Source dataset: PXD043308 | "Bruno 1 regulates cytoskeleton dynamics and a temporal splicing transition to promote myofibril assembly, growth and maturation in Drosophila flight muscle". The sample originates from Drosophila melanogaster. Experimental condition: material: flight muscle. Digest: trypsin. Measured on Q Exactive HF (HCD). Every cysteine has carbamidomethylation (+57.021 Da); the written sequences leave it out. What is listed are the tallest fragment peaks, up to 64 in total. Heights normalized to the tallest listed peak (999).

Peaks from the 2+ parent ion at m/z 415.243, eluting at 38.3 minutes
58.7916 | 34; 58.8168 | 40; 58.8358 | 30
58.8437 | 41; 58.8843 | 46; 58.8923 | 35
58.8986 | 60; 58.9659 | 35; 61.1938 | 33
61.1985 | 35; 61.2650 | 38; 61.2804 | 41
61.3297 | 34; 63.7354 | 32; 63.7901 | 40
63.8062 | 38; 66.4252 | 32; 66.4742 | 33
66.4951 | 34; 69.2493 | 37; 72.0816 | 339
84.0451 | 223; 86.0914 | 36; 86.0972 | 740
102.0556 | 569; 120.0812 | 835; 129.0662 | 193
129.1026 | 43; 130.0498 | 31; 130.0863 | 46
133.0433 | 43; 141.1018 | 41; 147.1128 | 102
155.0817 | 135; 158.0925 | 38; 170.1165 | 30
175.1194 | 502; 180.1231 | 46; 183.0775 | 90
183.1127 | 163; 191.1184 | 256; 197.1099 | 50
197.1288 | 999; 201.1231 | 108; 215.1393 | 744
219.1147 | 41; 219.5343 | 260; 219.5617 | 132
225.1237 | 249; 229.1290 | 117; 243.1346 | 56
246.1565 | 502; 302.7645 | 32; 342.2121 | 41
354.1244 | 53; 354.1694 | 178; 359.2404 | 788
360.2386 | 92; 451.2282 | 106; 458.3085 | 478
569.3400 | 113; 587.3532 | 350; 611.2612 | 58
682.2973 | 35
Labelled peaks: 359.2404 y3, 215.1393 a2, 86.0972 L/I immonium, 102.0556 a1, 246.1565 y2, 175.1194 y1, 458.3085 y4, 587.3532 y5, 72.0816 V immonium, 225.1237 b2-18, 84.0451 E-18 immonium, 354.1694 b3-18, 229.1290 y2-17, 569.3400 y5-18, 243.1346 b2, 342.2121 y3-17, 158.0925 y1-17
Likeliest peptide: EIEVIAR, 0.99
Modifications: none
Calculated mass: 828.4705 Da
Explained intensity: 56%
From protein: Basigin, isoform G (Bsg, Q7KTJ7)
Location: 488-494
Organism: Drosophila melanogaster
Measured neutral mass: 828.471 Da
Stretches of unproven order: E1-I2